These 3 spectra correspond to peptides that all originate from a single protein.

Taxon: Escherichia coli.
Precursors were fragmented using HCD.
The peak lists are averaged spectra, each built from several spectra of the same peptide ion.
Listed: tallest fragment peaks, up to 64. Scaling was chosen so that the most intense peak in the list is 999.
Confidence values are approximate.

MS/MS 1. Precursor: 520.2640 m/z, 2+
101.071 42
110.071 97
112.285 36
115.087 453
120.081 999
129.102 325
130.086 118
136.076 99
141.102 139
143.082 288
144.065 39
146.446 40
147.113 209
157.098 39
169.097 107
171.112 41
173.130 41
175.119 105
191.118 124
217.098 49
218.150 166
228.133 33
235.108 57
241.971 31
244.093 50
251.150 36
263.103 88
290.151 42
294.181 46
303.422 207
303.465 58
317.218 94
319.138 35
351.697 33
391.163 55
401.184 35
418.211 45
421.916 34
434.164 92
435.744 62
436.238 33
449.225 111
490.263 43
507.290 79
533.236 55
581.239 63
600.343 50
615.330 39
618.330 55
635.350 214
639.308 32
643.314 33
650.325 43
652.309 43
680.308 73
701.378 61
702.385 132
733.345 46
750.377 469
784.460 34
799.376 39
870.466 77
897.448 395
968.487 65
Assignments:
* 120.081 = immonium F
* 750.377 = y6
* 115.087 = a2
* 897.448 = y7
* 129.102 = y1-H2O
* 143.082 = b2
* 635.350 = y5
* 147.113 = y1
* 218.150 = y2
* 130.086 = y1-NH3
* 449.225 = y7^2
* 317.218 = y3
* 434.164 = int DQW(kyn)
* 263.103 = int FD
* 507.290 = y4
* 968.487 = y8
* 581.239 = int FDQW(kyn)
* 235.108 = int FD-CO
* 533.236 = b5
* 391.163 = int FDQ
* 618.330 = y5-NH3
* 244.093 = int DQ
* 733.345 = y6-NH3
* 418.211 = int QW(kyn)V
* 490.263 = y4-NH3
* 101.071 = immonium Q
* 290.151 = b3
* 171.112 = int VA
* 319.138 = int QW(kyn)
Putative IDs:
1. AAFDQW(kyn)VAK | 99%

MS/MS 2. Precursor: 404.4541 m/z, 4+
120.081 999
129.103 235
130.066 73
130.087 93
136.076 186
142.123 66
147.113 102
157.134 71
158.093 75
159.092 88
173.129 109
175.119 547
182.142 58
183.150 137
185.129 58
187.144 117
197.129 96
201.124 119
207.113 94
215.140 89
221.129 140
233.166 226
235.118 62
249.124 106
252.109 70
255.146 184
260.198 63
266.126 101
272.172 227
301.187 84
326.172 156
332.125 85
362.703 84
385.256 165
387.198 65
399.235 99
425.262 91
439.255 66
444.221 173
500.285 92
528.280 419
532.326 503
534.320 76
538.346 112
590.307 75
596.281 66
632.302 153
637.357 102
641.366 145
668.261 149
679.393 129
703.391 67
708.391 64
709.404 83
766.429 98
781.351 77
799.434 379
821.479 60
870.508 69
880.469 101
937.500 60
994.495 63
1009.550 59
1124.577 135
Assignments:
* 120.081 = immonium F
* 175.119 = y1
* 532.326 = y4
* 272.172 = y2
* 255.146 = y2-NH3
* 385.256 = y3
* 679.393 = y5
* 201.124 = b2
* 173.129 = a2
* 880.469 = y7
* 766.429 = y6
* 158.093 = y1-NH3
Putative IDs:
1. VTSNSVM(ox)NSFFIPR | 99%

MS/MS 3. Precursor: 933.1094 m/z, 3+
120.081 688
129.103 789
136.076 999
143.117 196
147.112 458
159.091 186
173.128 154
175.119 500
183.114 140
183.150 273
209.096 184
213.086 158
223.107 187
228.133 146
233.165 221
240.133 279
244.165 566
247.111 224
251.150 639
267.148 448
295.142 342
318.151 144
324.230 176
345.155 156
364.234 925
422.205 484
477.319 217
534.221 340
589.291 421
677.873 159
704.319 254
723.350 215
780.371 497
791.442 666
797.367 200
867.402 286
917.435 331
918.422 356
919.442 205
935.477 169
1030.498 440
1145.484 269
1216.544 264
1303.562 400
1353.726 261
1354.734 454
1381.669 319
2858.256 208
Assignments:
* 136.076 = immonium Y
* 364.234 = b3
* 129.103 = y1-H2O
* 120.081 = immonium F
* 791.442 = b7
* 251.150 = b2
* 780.371 = y8
* 422.205 = y4
* 147.112 = y1
* 1303.562 = y13
* 534.221 = int PGTYD
* 1381.669 = b13
* 867.402 = y9
* 1145.484 = y11
* 1216.544 = y12
* 477.319 = b4
* 723.350 = y7
* 318.151 = y3-NH3
Putative IDs:
1. LHLIANEPGTYDGISAS(fo)YSGPGFSGMK | 98%

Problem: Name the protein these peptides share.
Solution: Cytochrome bo(3) ubiquinol oxidase subunit 2 (cyoA, P0ABJ1).

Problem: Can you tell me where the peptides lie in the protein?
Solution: VTSNSVMNSFFIPR (165-178), LHLIANEPGTYDGISASYSGPGFSGMK (193-219), AAFDQWVAK (229-237).

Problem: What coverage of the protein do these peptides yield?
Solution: The sequence coverage is 50 of 315 residues, equal to 16%.